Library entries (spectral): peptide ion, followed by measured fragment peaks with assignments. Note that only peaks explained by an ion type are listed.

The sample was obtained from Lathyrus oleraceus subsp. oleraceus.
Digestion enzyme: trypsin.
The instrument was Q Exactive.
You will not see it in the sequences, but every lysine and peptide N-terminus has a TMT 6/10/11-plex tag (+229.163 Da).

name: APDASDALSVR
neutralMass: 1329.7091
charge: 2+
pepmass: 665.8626
mz: [112.087, 158.093, 175.119, 230.170, 254.150, 257.161, 272.160, 273.212, 274.103, 274.187, 284.124, 301.207, 344.193, 345.140, 361.220, 371.156, 486.183, 513.287, 527.328, 545.341, 557.220, 584.326, 660.367, 786.383, 818.437, 829.421, 857.419, 933.467, 1030.520, 1330.721]
intensity: [0.04, 0.08, 0.37, 1.00, 0.03, 0.08, 0.03, 0.42, 0.06, 0.08, 0.10, 0.41, 0.08, 0.04, 0.04, 0.04, 0.10, 0.20, 0.03, 0.61, 0.07, 0.07, 0.04, 0.44, 0.41, 0.03, 0.27, 0.07, 0.41, 0.26]
ann: ["R-NH3 immonium", "y1-NH3", "y1", "whole tag", "internal-ALS-H2O", "y2-NH3", "internal-ALS", "a1", "internal-DAS", "y2", "internal-PDA", "b1", "y3-NH3", "internal-ASDA", "y3", "internal-PDAS", "internal-PDASD", "b3", "y5-H2O", "y5", "internal-PDASDA", "b4", "y6", "b6", "y8", "a7", "b7", "y9", "y10", "precursor"]
How sure: secure

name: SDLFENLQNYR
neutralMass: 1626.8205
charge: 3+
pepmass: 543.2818
mz: [112.087, 120.081, 136.076, 158.092, 175.119, 230.170, 243.109, 317.202, 321.156, 338.182, 356.193, 414.219, 432.229, 435.199, 452.225, 517.319, 545.313, 562.274, 563.256, 580.284, 664.387, 692.382, 693.371, 790.386, 793.429, 807.413, 821.424, 919.429, 935.471, 936.461]
intensity: [0.02, 0.60, 0.08, 0.05, 0.15, 0.11, 0.02, 0.04, 0.04, 0.06, 0.02, 0.02, 1.00, 0.06, 0.13, 0.10, 0.54, 0.03, 0.07, 0.19, 0.15, 0.15, 0.10, 0.03, 0.04, 0.08, 0.09, 0.03, 0.06, 0.04]
ann: ["R-NH3 immonium", "F immonium", "Y immonium", "y1-NH3", "y1", "whole tag", "internal-QN", "b1", "y2-NH3", "y2", "internal-NLQ", "b2-H2O", "b2", "y3-NH3", "y3", "a3", "b3", "y4-H2O", "y4-NH3", "y4", "a4", "b4", "y5", "y6-NH3", "a5", "y6", "b5", "y7-NH3", "b6", "y7"]
How sure: secure

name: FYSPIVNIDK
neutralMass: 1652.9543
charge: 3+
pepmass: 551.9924
mz: [120.081, 136.076, 183.149, 211.144, 214.119, 230.170, 349.243, 376.275, 377.238, 473.292, 491.303, 512.307, 540.302, 599.339, 604.386, 609.323, 627.334, 696.391, 701.403, 706.376, 718.429, 724.385, 800.471, 809.476, 817.498, 837.470, 908.543, 936.539, 1050.583]
intensity: [0.02, 0.02, 0.04, 0.02, 0.05, 0.41, 0.11, 0.52, 0.26, 0.02, 0.53, 0.10, 0.36, 0.14, 0.13, 0.57, 1.00, 0.02, 0.07, 0.06, 0.15, 0.10, 0.05, 0.23, 0.04, 0.36, 0.02, 0.05, 0.03]
ann: ["F immonium", "Y immonium", "internal-PI-CO", "internal-PI", "internal-VN", "whole tag", "a1", "y1", "b1", "y2-H2O", "y2", "a2", "b2", "a3", "y3", "b3-H2O", "b3", "a4", "y4-NH3", "b4-H2O", "y4", "b4", "y5-NH3", "a5", "y5", "b5", "a6", "b6", "b7"]
How sure: secure

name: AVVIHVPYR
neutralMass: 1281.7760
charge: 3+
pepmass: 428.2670
mz: [110.072, 112.087, 136.076, 158.092, 175.119, 209.140, 230.170, 233.128, 237.134, 251.150, 261.123, 273.212, 301.207, 321.155, 338.182, 350.218, 372.281, 400.275, 417.224, 418.208, 435.235, 471.349, 499.344, 517.276, 534.303, 584.433, 612.428, 671.362, 749.487, 784.441]
intensity: [0.78, 0.02, 0.06, 0.05, 0.31, 0.11, 0.11, 0.14, 0.05, 0.02, 0.07, 0.08, 0.34, 0.10, 0.05, 0.02, 0.15, 0.79, 0.03, 0.18, 0.54, 0.14, 1.00, 0.03, 0.23, 0.07, 0.49, 0.12, 0.04, 0.01]
ann: ["H immonium", "R-NH3 immonium", "Y immonium", "y1-NH3", "y1", "internal-HV-CO", "whole tag", "internal-PY-CO", "internal-HV", "internal-IH", "internal-PY", "a1", "b1", "y2-NH3", "y2", "internal-VIH", "a2", "b2", "y3-H2O", "y3-NH3", "y3", "a3", "b3", "y4-NH3", "y4", "a4", "b4", "y5", "b5", "y6"]
How sure: secure

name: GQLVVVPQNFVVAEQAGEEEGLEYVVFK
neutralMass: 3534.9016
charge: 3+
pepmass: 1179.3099
mz: [120.081, 136.076, 171.113, 187.072, 201.087, 226.119, 230.170, 234.124, 240.098, 241.082, 258.109, 259.093, 262.119, 287.192, 298.104, 300.155, 311.135, 316.114, 329.146, 340.161, 361.187, 376.276, 387.254, 415.250, 487.230, 500.340, 523.345, 528.335, 586.298, 599.408, 622.413, 627.403, 685.366, 698.475, 721.482, 726.471, 797.544, 825.540, 884.546, 1013.590, 1050.653, 1126.672, 1164.695, 1183.697, 1311.766, 1312.744]
intensity: [0.03, 0.02, 0.02, 0.04, 0.02, 0.13, 0.14, 0.02, 0.03, 0.03, 0.03, 0.02, 0.02, 0.02, 0.02, 0.03, 0.02, 0.03, 0.03, 0.22, 0.03, 0.22, 0.02, 0.11, 0.16, 0.05, 0.33, 0.21, 0.08, 0.07, 0.24, 0.50, 0.02, 0.05, 0.09, 0.76, 0.05, 1.00, 0.08, 0.06, 0.02, 0.02, 0.06, 0.07, 0.22, 0.03]
ann: ["F immonium", "Y immonium", "internal-VA", "internal-GE", "internal-AE", "internal-PQ", "whole tag", "internal-NF-CO", "internal-EQ-H2O", "internal-EE-H2O", "internal-EQ", "internal-EE", "internal-NF", "b1", "internal-GEE-H2O", "internal-VAE", "internal-AEQ-H2O", "internal-GEE", "internal-AEQ", "internal-PQN", "internal-NFV", "y1", "a2", "b2", "internal-PQNF", "a3", "y2", "b3", "internal-PQNFV", "a4", "y3", "b4", "internal-PQNFVV", "a5", "y4", "b5", "a6", "b6", "y5", "y6", "b8", "y7", "b9", "y8", "b10", "y9"]
How sure: secure